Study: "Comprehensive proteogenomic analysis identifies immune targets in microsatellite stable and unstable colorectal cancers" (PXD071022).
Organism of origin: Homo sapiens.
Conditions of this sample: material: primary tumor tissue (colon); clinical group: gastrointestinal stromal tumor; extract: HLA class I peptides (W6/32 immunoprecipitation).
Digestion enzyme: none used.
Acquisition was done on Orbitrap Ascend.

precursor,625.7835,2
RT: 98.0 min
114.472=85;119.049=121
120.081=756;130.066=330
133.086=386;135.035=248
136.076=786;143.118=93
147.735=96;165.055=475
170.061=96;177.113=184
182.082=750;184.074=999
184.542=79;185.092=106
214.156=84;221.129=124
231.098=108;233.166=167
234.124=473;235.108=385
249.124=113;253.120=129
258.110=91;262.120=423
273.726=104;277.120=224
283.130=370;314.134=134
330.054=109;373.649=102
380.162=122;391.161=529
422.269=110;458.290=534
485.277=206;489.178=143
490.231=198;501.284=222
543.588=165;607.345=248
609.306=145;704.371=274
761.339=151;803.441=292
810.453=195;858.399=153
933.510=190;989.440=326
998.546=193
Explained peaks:
120.081,immonium F
136.076,immonium Y
182.082,y1+
234.124,a2+
262.120,b2+
283.130,y2+
391.161,b3+
490.231,b4+
761.339,y6+
989.440,y8+
Best hit: NFEVFTETTY 99%
Matched intensity: 36% | Bond coverage: 5 of 9 | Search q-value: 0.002 | Protein's organism: Homo sapiens | Stretches of unproven order: N1-F2, F5-T8